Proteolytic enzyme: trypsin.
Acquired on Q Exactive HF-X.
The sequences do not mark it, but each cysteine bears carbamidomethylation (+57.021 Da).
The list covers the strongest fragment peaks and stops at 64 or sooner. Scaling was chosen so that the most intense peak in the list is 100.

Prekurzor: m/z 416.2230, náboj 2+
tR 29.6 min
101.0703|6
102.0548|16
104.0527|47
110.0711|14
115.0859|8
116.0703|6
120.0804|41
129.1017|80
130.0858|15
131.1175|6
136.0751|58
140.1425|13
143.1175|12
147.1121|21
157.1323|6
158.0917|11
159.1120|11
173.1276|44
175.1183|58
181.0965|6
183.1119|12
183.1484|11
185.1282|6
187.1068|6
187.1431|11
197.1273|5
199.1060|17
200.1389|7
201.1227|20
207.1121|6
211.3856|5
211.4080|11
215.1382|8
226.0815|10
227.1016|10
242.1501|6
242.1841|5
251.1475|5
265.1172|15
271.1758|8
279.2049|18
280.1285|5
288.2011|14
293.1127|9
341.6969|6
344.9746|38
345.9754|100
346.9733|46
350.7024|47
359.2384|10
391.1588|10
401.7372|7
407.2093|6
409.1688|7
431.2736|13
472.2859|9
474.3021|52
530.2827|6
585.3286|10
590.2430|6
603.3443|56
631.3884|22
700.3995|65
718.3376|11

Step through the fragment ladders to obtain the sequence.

The precursor has m/z 416.2230 and charge 2+, which gives a neutral mass of 830.431 Da.

y ladder, starting at 19.018 for water plus a proton, read from the C-terminus:
y1 175.1183: +156.1005 = R
y2 288.2011: +113.0828 = L/I
y4 474.3021: +186.1010 = a gap that may be S + V (this step gives no order)
y5 603.3443: +129.0422 = E
y6 700.3995: +97.0552 = P
From the last y ion to the whole peptide (MH+): 131.04 = M

Sequence with mass gaps: MPE<gap 186.1010>LR. Mass does not tell L from I, so L stands for either.

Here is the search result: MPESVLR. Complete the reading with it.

186.1010 Da is SV, whose residues add up to 186.100.
The peptide's calculated mass is 830.432 Da.

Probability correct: 98%
Peak annotations:
  175.1183 y(1)
  288.2011 y(2)
  474.3021 y(4)
  603.3443 y(5)
  700.3995 y(6)
  350.7024 y(6)(2+)
  158.0917 y(1)-NH3
  271.1758 y(2)-NH3
  585.3286 y(5)-H2O
  341.6969 y(6)-H2O(2+)
  102.0548 immonium E
  104.0527 immonium M